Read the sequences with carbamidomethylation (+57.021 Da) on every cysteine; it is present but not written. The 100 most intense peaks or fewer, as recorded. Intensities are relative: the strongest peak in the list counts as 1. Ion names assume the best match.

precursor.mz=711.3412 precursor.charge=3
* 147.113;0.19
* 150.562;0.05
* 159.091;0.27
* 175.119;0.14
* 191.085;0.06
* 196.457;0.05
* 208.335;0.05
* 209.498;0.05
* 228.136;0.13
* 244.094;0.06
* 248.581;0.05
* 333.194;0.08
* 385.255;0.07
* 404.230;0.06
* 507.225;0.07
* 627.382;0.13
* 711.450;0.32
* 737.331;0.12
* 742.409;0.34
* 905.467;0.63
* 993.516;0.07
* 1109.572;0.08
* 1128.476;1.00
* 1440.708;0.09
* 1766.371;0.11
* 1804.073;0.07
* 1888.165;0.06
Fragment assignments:
- 175.119: y1
- 385.255: y3
- 627.382: y5
- 742.409: y6
- 905.467: y7
- 737.331: b6
- 507.225: b8 2+
- 1128.476: b9
Sequence: AHYHDLFEDVYDELPLR
ID confidence: confident
Elemental formula: C98H138N24O30
Calculated monoisotopic mass: 2131.0011 Da
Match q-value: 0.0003
Measured neutral mass: 2131.002 Da
Order not fixed by the main ion series: A1-L6, F7-E8, E13-L14, P15-L16

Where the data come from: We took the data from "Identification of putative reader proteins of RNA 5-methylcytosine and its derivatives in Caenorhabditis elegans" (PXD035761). The sample originates from Caenorhabditis elegans. Recorded for this sample: material: whole worm lysate, RNA bait pulldown; time: gravid adult; medium: NGM plates with E. coli HB101. Proteins were proteolysed with trypsin. Spectrometer: Q Exactive. Fragment peaks have been charge-reduced to 1+ wherever their charge could be determined.